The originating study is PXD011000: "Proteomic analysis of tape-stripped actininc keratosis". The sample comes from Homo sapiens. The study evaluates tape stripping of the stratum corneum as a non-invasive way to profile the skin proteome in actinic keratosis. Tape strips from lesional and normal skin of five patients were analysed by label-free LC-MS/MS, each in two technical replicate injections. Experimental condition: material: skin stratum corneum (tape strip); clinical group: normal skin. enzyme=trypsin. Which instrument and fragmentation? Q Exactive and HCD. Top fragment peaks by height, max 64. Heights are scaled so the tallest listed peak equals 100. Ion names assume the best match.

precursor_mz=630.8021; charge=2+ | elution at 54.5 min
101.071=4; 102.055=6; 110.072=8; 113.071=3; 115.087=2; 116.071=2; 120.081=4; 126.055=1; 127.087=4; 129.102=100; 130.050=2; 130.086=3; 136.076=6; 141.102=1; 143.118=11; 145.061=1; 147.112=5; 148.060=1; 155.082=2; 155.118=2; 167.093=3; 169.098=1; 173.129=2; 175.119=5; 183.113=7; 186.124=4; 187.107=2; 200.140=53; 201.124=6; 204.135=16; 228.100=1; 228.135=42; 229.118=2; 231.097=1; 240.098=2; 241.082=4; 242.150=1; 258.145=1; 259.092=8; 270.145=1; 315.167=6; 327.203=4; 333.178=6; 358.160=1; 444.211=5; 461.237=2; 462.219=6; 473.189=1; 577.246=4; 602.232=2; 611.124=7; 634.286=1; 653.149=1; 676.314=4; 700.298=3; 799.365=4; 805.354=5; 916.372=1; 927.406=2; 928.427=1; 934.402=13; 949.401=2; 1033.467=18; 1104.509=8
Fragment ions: y1 +K 147.112, y2 +G 204.135, y3 +E 333.178, y4 +E 462.219, y5 +D 577.246, y6 +V 676.314, y7 +E 805.354, y8 +E 934.402, y9 +V 1033.467, y10 +A 1104.509, b2 +(cam)-VA 228.135, b3 +V 327.203, b8 928.427, y1-NH3 130.086, y2-H2O 186.124, y2-NH3 187.107, y3-H2O 315.167, y4-H2O 444.211, a1 129.102, a2 200.140, internal VE-CO 201.124, internal VE 229.118, internal EE-CO 231.097, internal EE-H2O 241.082, internal EE 259.092, internal VEE 358.160, internal EEVD 473.189, Imm-E 102.055
Call: (cam)-VAVEEVDEEGK (85%)
Mods: carbamidomethylation on the N-terminus
Calculated mass: 1259.5881 Da
Error: +1.2 ppm
Intensity explained: 76%
Backbone bonds with an ion: 10 of 10
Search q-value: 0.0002
Organism: Homo sapiens
Residues whose order the peaks leave open: none